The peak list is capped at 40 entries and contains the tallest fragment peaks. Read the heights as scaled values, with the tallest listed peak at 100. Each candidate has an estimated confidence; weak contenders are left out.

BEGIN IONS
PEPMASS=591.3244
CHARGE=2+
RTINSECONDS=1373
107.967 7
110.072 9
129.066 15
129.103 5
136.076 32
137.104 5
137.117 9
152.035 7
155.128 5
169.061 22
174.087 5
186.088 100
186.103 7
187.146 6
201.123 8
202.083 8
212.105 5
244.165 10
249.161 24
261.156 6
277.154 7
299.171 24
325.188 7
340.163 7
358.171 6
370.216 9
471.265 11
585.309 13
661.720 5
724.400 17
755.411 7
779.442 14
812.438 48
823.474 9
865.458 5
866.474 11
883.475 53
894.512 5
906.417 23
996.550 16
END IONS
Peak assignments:
155.128	y1
471.265	y5
585.309	y6
755.411	y8
883.475	y10
996.550	y11
186.088	b2
299.171	b3
370.216	b4
812.438	b9
137.117	y1-H2O
865.458	y10-H2O
169.061	b2-NH3
129.066	int. AG
Assignment: GQIAGGINTGSAK(+8.01), very strong, 99%
Modified residues: a heavy SILAC label on K13; Molecular formula: C42[13C]6H84N14[15N]2O18; Calculated monoisotopic mass: 1180.6291 Da; Bonds covered: 8 of 12; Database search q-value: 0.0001; Source protein: Fibronectin type-III domain-containing protein 3A (FNDC3A, Q9Y2H6); Residues whose order the peaks leave open: G1-Q2, G6-I7, G10-A12

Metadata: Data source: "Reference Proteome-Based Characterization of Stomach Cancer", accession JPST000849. Sample from Homo sapiens. Recorded for this sample: strain: MKN-74; material: cells; health: stomach cancer; fraction: fraction 7. The digesting enzyme was trypsin. Instrument = Q Exactive; fragmentation = HCD.